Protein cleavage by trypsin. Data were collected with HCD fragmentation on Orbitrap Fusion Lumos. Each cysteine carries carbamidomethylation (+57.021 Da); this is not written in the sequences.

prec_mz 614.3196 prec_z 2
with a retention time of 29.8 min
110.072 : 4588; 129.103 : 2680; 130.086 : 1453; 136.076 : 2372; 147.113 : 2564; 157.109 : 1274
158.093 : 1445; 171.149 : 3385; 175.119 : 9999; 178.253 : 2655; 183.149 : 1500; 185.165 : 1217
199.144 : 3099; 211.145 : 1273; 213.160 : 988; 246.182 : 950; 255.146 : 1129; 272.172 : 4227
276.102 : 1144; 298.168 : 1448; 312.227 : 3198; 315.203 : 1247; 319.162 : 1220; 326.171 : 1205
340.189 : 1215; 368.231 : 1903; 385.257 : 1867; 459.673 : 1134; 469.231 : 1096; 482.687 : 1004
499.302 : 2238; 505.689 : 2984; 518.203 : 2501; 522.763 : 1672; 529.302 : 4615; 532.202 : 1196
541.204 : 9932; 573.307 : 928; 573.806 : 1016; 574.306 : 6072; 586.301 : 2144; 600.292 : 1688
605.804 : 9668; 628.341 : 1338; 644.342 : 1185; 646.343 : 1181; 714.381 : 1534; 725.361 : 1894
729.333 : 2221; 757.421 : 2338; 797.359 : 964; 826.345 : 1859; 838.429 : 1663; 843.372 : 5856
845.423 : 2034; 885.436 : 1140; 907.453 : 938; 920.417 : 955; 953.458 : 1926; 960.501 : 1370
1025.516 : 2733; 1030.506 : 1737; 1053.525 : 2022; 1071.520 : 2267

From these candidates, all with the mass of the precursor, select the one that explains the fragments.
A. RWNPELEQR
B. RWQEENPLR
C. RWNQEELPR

B; RWQEENPLR. b and y ions matched to peaks: 4 for A, 10 for B and 7 for C.

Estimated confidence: highly likely
Assignments:
157.109  y1-H2O
158.093  y1-NH3
175.119  y1
368.231  y3-NH3
385.257  y3
499.302  y4
600.292  b4
605.804  precursor-NH3++
628.341  y5
729.333  b5
826.345  b6-NH3
843.372  b6
885.436  y7
1053.525  b8
1071.520  y8
Looks chimeric with: VVNAMGQPIDGK/2 at m/z 614.82, with y1 147.113, b2 199.144, y3 319.162, y5 529.302, y7 714.381, y8 845.423, b10 1025.516, y10 1030.506